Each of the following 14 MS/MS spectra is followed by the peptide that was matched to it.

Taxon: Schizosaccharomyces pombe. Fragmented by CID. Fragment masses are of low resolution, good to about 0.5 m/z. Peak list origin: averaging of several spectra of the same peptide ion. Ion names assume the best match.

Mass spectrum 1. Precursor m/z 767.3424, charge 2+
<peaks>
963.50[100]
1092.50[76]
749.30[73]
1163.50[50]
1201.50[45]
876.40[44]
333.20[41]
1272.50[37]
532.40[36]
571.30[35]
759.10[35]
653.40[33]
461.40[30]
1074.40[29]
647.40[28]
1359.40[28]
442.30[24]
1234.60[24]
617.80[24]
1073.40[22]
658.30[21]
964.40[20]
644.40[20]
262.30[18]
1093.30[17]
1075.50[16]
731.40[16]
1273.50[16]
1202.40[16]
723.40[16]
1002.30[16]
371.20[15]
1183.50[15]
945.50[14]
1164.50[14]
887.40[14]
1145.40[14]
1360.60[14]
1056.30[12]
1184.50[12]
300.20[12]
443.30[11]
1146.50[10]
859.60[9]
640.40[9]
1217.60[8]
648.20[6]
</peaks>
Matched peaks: y_2 +SR (262.30), y_3 +A (333.20), y_4 +Q (461.40), y_5 +A (532.40), y_6 +D (647.40), y_8 +ND (876.40), y_9 +S (963.50), y_10 +E (1092.50), y_11 +A (1163.50), y_12 +A (1234.60), y_12²⁺ (617.80), y_13²⁺ +A (653.40), b_3 +DLA (300.20), b_4 +A (371.20), b_5 +A (442.30), b_6 +E (571.30), b_7 +S (658.30), b_9 +ND (887.40), b_10 +D (1002.30), b_11 +A (1073.40), b_12 +Q (1201.50), b_13 +A (1272.50), y_9-H2O (945.50), y_10-H2O (1074.40), y_12-NH3 (1217.60), y_13-H2O²⁺ (644.40), b_7-H2O (640.40), b_12-H2O (1183.50), y_9 iso1 (964.40), y_10 iso1 (1093.30), y_11 iso1 (1164.50), b_12 iso1 (1202.40), b_13 iso1 (1273.50)
Match: DLAAAESNDDAQASR
Assignment confidence: high
Competing matches: none close
Theoretical neutral mass: 1532.6703 Da | Bonds covered: 11 of 14

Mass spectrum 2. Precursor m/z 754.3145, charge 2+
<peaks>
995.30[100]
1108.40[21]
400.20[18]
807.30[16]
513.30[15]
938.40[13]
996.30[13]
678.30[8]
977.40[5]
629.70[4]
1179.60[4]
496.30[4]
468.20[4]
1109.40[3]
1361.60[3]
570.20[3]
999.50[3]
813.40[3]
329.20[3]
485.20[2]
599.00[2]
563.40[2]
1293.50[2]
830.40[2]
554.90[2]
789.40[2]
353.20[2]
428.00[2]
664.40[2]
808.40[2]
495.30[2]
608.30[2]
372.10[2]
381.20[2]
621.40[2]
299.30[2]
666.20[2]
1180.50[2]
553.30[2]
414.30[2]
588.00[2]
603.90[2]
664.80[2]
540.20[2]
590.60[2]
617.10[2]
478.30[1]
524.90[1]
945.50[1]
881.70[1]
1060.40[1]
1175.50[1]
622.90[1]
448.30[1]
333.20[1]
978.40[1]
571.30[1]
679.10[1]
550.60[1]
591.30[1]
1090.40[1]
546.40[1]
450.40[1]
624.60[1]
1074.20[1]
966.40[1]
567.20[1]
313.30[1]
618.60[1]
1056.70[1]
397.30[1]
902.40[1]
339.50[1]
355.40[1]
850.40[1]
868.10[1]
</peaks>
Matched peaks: y_5 (563.40), y_6 +D (678.30), y_7 +E (807.30), y_8 +M (938.40), y_9 +G (995.30), y_10 +I (1108.40), y_10²⁺ (554.90), y_11 +A (1179.60), y_12 +N (1293.50), b_3 +DVN (329.20), b_4 +A (400.20), b_5 +I (513.30), b_6 +G (570.20), b_8 +ME (830.40), b_13 (1361.60), y_7-H2O (789.40), y_9-H2O (977.40), b_5-NH3 (496.30), b_8-NH3 (813.40), a_5 (485.20), b_6 iso1 (571.30), y_7 iso1 (808.40), y_9 iso1 (996.30), y_10 iso1 (1109.40), y_11 iso1 (1180.50)
Match: DVNAIGMEDDDGEK
Assignment confidence: high
Competing matches: none close
Theoretical neutral mass: 1506.6144 Da | Bonds covered: 9 of 13

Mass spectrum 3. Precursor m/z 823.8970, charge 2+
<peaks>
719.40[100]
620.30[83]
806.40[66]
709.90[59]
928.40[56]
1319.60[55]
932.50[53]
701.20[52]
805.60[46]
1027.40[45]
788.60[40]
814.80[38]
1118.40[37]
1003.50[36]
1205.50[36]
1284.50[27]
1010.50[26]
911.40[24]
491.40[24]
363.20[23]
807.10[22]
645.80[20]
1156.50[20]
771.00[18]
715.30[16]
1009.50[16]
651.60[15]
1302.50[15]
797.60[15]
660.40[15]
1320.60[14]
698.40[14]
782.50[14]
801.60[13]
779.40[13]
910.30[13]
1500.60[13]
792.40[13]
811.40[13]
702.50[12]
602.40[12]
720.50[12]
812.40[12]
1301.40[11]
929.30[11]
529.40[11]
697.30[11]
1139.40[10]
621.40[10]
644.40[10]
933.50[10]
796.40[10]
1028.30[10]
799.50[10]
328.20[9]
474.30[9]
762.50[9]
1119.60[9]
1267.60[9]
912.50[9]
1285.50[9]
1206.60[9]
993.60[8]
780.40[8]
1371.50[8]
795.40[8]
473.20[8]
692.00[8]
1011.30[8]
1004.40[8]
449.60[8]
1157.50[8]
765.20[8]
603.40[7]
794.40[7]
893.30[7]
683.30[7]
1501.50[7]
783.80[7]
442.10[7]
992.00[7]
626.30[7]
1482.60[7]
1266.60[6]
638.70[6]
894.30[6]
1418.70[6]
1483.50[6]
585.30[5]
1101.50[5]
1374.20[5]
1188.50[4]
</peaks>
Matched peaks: y_3 +SEK (363.20), y_5 +EQ (620.30), y_6 +V (719.40), y_8 +NV (932.50), y_9 +A (1003.50), y_10 +D (1118.40), y_11 +S (1205.50), y_12 +N (1319.60), y_12²⁺ (660.40), y_13 +V (1418.70), y_13²⁺ (709.90), b_3 +DIV (328.20), b_4 +N (442.10), b_6 +SD (644.40), b_7 +A (715.30), b_9 +NV (928.40), b_10 +V (1027.40), b_11 +E (1156.50), b_12 +Q (1284.50), b_13 +S (1371.50), b_14 +E (1500.60), y_4-H2O (473.20), y_10-NH3 (1101.50), y_11-NH3 (1188.50), b_6-H2O (626.30), b_7-H2O (697.30), b_8-H2O (811.40), b_9-NH3 (911.40), b_10-H2O (1009.50), b_10-NH3 (1010.50), b_12-H2O (1266.60), b_12-NH3 (1267.60), b_14-H2O (1482.60), prec-H2O²⁺ (814.80), y_5 iso1 (621.40), y_6 iso1 (720.50), b_9-NH3 iso1 (912.50), b_9 iso1 (929.30), y_8 iso1 (933.50), y_9 iso1 (1004.40), b_10 iso1 (1028.30), y_10 iso1 (1119.60), b_11 iso1 (1157.50), y_11 iso1 (1206.60), b_12 iso1 (1285.50), y_12 iso1 (1320.60), b_14-H2O iso1 (1483.50), b_14 iso1 (1501.50)
Match: DIVNSDANVVEQSEK
Assignment confidence: high
Competing matches: none close
Theoretical neutral mass: 1645.7795 Da | Bonds covered: 12 of 14

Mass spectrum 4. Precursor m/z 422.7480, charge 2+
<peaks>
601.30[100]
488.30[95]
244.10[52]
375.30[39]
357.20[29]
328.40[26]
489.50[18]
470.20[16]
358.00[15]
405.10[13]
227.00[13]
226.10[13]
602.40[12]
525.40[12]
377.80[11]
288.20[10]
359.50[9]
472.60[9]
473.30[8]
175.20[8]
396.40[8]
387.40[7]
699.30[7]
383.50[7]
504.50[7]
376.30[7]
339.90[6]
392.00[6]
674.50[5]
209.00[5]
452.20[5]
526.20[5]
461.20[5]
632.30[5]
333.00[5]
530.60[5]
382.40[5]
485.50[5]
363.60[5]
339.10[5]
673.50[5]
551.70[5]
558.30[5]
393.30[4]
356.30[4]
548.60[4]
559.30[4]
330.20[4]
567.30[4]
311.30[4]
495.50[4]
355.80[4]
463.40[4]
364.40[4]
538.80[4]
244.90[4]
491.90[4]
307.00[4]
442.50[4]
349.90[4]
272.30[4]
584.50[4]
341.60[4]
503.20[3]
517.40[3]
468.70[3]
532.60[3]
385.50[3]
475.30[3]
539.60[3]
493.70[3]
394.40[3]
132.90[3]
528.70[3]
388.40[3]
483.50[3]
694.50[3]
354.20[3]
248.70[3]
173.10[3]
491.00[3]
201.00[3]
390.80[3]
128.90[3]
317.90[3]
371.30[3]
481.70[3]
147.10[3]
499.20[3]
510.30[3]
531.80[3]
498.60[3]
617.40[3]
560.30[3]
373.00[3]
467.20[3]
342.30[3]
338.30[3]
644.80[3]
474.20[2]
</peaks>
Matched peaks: y_1 +R (175.20), y_2 +I (288.20), y_3 +S (375.30), y_4 +L (488.30), y_5 +I (601.30), b_2 +DQ (244.10), b_3 +I (357.20), b_4 +L (470.20), b_2-H2O (226.10), b_2-NH3 (227.00), y_3 iso1 (376.30), y_5 iso1 (602.40)
Match: DQILSIR
Assignment confidence: high
Competing matches: none close
Theoretical neutral mass: 843.4814 Da | Bonds covered: 5 of 6

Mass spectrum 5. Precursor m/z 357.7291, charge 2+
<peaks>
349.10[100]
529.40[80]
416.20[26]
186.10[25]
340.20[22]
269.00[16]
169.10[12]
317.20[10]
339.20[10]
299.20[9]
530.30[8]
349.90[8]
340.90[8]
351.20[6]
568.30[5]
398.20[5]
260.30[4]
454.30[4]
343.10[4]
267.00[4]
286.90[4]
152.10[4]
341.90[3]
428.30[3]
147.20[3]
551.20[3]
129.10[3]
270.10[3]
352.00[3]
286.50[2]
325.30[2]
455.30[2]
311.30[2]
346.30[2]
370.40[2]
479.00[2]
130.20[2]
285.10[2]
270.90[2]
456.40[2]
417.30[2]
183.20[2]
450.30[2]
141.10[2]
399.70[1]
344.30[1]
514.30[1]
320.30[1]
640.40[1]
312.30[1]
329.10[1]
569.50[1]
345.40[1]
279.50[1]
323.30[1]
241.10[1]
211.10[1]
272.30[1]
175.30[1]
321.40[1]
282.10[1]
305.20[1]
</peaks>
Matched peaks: y_1 +K (147.20), y_2 +L (260.30), y_3 +G (317.20), y_4 +V (416.20), y_5 +I (529.40), b_2 +GQ (186.10), b_3 +I (299.20), b_6 +VGL (568.30), y_1-H2O (129.10), b_2-NH3 (169.10), b_6-NH3 (551.20), prec-H2O²⁺ (349.10), y_4 iso1 (417.30), y_5 iso1 (530.30)
Match: GQIVGLK
Assignment confidence: high
Competing matches: none close
Theoretical neutral mass: 713.4436 Da | Bonds covered: 5 of 6

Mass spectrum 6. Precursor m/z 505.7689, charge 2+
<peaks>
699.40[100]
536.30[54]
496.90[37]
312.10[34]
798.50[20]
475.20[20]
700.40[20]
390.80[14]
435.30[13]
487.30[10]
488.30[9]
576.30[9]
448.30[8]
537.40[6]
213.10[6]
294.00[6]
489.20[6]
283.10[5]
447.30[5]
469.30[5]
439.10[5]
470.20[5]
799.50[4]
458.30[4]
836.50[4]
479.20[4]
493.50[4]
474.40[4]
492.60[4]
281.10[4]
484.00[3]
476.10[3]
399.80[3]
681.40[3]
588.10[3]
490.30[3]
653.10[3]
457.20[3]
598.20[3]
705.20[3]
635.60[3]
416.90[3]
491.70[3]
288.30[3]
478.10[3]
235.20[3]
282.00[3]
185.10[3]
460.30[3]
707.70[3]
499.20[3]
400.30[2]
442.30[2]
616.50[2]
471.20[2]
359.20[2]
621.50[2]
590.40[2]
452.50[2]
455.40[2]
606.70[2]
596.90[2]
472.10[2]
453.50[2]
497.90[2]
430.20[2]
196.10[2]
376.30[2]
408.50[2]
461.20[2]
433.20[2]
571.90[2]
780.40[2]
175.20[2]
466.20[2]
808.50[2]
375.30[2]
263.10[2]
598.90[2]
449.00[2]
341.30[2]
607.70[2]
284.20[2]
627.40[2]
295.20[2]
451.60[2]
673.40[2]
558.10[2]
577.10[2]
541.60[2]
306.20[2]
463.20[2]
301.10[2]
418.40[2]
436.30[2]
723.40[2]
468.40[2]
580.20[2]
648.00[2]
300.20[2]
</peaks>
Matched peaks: y_2 +LR (288.30), y_3 +F (435.30), y_4 +T (536.30), y_5 +Y (699.40), y_6 +V (798.50), y_7²⁺ +P (448.30), b_2 +DP (213.10), b_3 +V (312.10), b_4 +Y (475.20), b_5 +T (576.30), b_7 +FL (836.50), y_5-H2O (681.40), y_6-H2O²⁺ (390.80), b_4-H2O (457.20), a_2 (185.10), prec-H2O²⁺ (496.90), y_3 iso1 (436.30), b_4 iso1 (476.10), y_4 iso1 (537.40), y_5 iso1 (700.40), y_6 iso1 (799.50)
Match: DPVYTFLR
Assignment confidence: high
Competing matches: none close
Theoretical neutral mass: 1009.5233 Da | Bonds covered: 7 of 7

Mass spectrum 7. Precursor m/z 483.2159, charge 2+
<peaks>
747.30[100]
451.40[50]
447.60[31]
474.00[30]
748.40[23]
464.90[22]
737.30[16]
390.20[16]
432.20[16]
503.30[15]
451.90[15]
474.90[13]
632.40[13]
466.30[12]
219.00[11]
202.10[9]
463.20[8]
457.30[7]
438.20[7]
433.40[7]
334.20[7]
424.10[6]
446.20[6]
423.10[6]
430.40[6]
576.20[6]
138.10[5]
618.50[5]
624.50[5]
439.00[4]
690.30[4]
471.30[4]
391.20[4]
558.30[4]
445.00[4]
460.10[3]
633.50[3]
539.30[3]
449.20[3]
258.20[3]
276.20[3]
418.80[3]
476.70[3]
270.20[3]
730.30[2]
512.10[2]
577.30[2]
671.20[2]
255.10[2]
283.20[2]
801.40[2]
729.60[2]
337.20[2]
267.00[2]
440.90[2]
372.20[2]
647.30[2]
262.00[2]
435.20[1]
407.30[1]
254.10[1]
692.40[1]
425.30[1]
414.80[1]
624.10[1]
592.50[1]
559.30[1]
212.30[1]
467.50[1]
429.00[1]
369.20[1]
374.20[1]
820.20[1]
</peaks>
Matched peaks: y_2 +EK (276.20), y_3 +N (390.20), y_4 +I (503.30), y_5 +E (632.40), y_6 +D (747.30), y_7²⁺ +M[Oxidation] (447.60), b_2 +AM[Oxidation] (219.00), b_3 +D (334.20), b_4 +E (463.20), b_5 +I (576.20), b_6 +N (690.30), y_2-H2O (258.20), y_6-NH3 (730.30), b_2-NH3 (202.10), b_4-H2O (445.00), b_5-H2O (558.30), prec-H2O²⁺ (474.00), y_3 iso1 (391.20), b_5-H2O iso1 (559.30), b_5 iso1 (577.30), y_5 iso1 (633.50), y_6 iso1 (748.40)
Match: AM[Oxidation]DEINEK
Assignment confidence: high
Competing matches: none close
Theoretical neutral mass: 964.4172 Da | Bonds covered: 6 of 7

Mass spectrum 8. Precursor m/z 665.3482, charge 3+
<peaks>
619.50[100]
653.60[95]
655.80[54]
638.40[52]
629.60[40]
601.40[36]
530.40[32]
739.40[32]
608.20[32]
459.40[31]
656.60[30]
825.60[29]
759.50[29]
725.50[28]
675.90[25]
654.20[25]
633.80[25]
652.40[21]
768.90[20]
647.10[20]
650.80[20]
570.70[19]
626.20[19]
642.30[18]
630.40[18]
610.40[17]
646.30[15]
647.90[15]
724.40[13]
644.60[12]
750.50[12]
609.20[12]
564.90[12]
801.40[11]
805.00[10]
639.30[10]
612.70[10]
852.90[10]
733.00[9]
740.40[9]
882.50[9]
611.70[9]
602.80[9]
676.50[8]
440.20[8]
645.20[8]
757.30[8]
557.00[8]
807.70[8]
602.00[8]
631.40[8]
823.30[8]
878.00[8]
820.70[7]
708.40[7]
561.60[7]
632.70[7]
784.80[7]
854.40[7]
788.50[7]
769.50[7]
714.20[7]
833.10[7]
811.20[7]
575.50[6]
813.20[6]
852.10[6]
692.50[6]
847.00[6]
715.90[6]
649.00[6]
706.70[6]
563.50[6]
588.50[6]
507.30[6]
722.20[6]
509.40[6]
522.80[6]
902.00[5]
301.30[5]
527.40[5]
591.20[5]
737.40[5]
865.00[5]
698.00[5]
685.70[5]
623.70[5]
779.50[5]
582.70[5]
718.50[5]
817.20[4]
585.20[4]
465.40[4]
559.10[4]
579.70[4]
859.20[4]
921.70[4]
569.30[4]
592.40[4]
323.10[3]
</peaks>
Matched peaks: y_4 (459.40), y_5 +A (530.40), y_6 +A (601.40), y_8 +SL (801.40), y_12²⁺ (619.50), y_13²⁺ +I (675.90), y_14²⁺ +V (725.50), y_17²⁺ +INS (882.50), b_14²⁺ (733.00), b_4-H2O (440.20), b_7-H2O (739.40), b_7-H2O iso1 (740.40)
Match: ETINSVIPHSDSLAAGNLR
Assignment confidence: high
Competing matches: none close
Theoretical neutral mass: 1993.0229 Da | Bonds covered: 8 of 18

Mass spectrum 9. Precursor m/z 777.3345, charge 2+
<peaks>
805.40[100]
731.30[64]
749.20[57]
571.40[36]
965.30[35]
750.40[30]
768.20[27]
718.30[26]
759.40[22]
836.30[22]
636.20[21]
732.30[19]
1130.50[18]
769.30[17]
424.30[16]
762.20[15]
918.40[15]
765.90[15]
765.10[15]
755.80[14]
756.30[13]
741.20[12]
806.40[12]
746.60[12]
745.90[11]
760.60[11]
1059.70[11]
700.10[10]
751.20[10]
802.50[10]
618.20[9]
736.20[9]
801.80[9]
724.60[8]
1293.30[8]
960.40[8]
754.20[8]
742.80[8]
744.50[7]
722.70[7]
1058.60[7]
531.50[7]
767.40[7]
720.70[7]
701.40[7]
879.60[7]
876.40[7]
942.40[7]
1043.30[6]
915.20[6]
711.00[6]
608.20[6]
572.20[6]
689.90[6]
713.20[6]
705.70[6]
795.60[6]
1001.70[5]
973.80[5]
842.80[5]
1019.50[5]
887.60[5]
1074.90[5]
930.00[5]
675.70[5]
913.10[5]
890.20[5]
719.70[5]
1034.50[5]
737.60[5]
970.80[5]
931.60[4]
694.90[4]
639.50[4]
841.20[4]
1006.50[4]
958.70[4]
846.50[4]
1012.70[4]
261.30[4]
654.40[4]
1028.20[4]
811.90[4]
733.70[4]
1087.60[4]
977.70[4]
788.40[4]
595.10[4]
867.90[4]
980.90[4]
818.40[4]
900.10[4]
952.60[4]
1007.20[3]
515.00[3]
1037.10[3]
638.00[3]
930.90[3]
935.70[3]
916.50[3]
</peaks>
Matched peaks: y_2 +NK (261.30), y_3 +Y (424.30), y_4 +F (571.40), y_5 +F (718.30), y_6 +S (805.40), y_7 +I (918.40), y_8 +T (1019.50), b_5 (636.20), b_6 +I (749.20), b_7 +S (836.30), b_9 +FF (1130.50), b_10 +Y (1293.30), y_5-NH3 (701.40), y_6-NH3 (788.40), b_5-H2O (618.20), b_6-H2O (731.30), b_7-H2O (818.40), b_8-H2O (965.30), a_5 (608.20), prec-H2O²⁺ (768.20), b_6-H2O iso1 (732.30), y_6 iso1 (806.40)
Match: C[Pyro-carbamidomethyl]FEDTISFFYNK
Assignment confidence: high
Competing matches: none close
Theoretical neutral mass: 1552.6544 Da | Bonds covered: 7 of 11

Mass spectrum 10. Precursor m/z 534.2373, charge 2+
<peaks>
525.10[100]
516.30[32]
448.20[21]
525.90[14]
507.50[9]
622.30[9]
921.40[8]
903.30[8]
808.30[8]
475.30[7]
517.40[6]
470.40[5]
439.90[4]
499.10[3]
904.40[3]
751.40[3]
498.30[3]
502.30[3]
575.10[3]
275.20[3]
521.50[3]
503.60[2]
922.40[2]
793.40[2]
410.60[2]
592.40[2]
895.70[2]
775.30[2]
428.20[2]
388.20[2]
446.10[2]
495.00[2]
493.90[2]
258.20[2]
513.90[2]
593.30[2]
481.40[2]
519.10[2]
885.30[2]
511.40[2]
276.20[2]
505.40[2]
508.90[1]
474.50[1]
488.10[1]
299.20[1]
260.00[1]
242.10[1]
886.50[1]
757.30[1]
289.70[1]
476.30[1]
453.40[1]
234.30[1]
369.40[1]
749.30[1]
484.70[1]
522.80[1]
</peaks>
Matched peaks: y_2 +QK (275.20), y_3 +L (388.20), y_4 +S (475.30), y_5 +M[Oxidation] (622.30), y_6 +E (751.40), y_8²⁺ +SG (448.20), b_5 (446.10), b_8 +M[Oxidation]SL (793.40), b_9 +Q (921.40), b_5-H2O (428.20), b_8-H2O (775.30), b_9-H2O (903.30), prec-H2O²⁺ (525.10), y_4 iso1 (476.30), b_9 iso1 (922.40)
Match: GDSGEM[Oxidation]SLQK
Assignment confidence: high
Competing matches: none close
Theoretical neutral mass: 1066.4601 Da | Bonds covered: 7 of 9

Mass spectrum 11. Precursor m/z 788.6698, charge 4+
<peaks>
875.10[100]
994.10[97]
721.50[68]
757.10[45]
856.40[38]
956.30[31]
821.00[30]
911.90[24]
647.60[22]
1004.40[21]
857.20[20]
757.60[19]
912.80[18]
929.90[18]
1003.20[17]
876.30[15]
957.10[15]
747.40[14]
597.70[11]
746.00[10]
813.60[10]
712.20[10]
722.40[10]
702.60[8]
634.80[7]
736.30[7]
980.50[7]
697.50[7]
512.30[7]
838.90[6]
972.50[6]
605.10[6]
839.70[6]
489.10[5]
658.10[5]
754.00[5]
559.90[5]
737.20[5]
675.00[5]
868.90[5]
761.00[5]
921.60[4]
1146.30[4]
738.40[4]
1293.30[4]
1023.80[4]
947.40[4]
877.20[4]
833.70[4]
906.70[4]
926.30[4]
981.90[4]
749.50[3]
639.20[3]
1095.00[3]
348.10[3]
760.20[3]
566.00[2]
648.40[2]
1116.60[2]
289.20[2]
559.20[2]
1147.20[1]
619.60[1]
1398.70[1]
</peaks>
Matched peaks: y_11²⁺ (597.70), y_14²⁺ +AFT (757.10), y_24³⁺ (875.10), y_26³⁺ +DE (956.30), y_27³⁺ +L (994.10), b_12²⁺ (647.60), b_14-H2O²⁺ (747.40), y_16²⁺ or b_16²⁺ (856.40), y_25-H2O³⁺ or b_26-H2O³⁺ (911.90), y_17²⁺ or b_17²⁺ (929.90)
Match: ATLDEPPTHALFFAQAFTGLVEHVASIIR
Assignment confidence: fairly high
Competing matches: none close
Theoretical neutral mass: 3150.6502 Da | Bonds covered: 6 of 28

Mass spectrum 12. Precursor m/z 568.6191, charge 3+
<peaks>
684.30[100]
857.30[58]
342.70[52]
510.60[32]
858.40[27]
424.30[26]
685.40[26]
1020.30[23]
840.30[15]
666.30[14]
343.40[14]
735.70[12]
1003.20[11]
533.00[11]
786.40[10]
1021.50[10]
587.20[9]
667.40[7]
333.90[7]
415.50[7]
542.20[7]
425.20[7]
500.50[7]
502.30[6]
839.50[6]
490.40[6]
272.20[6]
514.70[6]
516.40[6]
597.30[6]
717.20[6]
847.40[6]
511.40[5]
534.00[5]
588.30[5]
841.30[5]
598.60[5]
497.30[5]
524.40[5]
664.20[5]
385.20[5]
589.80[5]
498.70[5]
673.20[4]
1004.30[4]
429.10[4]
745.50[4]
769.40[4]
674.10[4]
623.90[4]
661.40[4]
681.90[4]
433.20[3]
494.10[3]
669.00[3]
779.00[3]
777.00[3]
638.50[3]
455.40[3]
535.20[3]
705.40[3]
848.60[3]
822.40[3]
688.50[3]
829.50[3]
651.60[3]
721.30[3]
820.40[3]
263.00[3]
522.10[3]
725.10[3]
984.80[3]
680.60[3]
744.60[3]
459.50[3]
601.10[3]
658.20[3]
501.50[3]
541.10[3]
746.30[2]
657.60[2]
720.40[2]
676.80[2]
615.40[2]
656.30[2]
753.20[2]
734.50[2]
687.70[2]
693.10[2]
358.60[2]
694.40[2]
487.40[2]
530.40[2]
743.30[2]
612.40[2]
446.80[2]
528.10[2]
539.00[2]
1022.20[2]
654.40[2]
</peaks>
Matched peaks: y_3 +LPR (385.20), y_5 +SD (587.20), y_6 +P (684.30), y_6²⁺ (342.70), y_7 +Y (847.40), y_7²⁺ (424.30), b_5 (673.20), b_6 +L (786.40), b_7 +A (857.30), b_8 +Y (1020.30), b_8²⁺ (510.60), y_6-H2O (666.30), b_7-NH3 (840.30), y_6-H2O iso1 (667.40), y_6 iso1 (685.40), b_7-NH3 iso1 (841.30), y_7 iso1 (848.60), b_7 iso1 (858.40)
Match: FTNYFLAYPSDLPR
Assignment confidence: high
Competing matches: none close
Theoretical neutral mass: 1702.8355 Da | Bonds covered: 6 of 13

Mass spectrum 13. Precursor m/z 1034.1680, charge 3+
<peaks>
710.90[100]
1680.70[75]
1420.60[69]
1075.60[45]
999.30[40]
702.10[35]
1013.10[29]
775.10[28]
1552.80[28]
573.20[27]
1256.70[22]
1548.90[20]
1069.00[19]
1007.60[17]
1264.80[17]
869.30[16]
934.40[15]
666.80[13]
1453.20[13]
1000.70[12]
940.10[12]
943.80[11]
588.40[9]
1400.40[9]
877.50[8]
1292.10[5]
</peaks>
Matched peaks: y_5 (573.20), y_6 +E (702.10), y_9 +PYL (1075.60), y_12 +PFT (1420.60), y_12²⁺ (710.90), y_14 +GA (1548.90), y_14²⁺ (775.10), b_14 (1552.80), b_16 +GA (1680.70), b_23²⁺ (1264.80), y_22-H2O²⁺ (1256.70), y_23-H2O²⁺ (1292.10)
Match: EIAADALGEIC[Carbamidomethyl]M[Oxidation]YVGAPFTPYLEPTVEK
Assignment confidence: fairly high
Competing matches: none close
Theoretical neutral mass: 3099.4821 Da | Bonds covered: 5 of 27

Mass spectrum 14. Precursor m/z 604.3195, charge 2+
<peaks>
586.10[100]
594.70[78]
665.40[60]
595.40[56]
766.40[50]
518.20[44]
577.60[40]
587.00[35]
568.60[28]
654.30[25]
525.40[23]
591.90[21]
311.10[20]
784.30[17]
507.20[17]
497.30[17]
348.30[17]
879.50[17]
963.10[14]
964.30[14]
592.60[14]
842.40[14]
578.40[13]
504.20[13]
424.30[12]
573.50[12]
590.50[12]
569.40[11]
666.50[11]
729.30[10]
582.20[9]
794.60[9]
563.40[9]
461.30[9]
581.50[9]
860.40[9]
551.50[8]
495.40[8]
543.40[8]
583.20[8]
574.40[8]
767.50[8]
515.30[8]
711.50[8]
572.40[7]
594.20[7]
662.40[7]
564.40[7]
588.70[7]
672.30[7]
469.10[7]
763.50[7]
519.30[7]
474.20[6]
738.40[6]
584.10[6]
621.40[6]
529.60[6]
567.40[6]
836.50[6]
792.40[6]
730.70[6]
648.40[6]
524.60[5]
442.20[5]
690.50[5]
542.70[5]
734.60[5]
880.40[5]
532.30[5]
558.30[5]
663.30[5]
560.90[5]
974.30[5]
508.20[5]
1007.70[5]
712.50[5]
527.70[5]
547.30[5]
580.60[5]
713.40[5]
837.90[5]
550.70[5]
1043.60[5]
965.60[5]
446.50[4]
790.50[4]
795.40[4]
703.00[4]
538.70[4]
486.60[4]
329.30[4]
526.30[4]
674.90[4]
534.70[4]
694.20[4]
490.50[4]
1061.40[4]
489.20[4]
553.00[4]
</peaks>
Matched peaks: y_3 +NSK (348.30), y_4 +L (461.30), y_5 +G (518.20), y_6 +F (665.40), y_7 +T (766.40), y_8 +L (879.50), y_9²⁺ +Q (504.20), b_3 +EAQ (329.30), b_4 +L (442.20), b_5 +T (543.40), b_6 +F (690.50), b_8 +GL (860.40), b_3-H2O (311.10), b_4-H2O (424.30), b_6-H2O (672.30), b_7-H2O (729.30), b_8-H2O (842.40), b_10-H2O (1043.60), a_5 (515.30), a_6 (662.40), prec-H2O²⁺ (595.40), y_5 iso1 (519.30), y_6 iso1 (666.50), y_7 iso1 (767.50), y_8 iso1 (880.40)
Match: EAQLTFGLNSK
Assignment confidence: high
Competing matches: none close
Theoretical neutral mass: 1206.6245 Da | Bonds covered: 7 of 10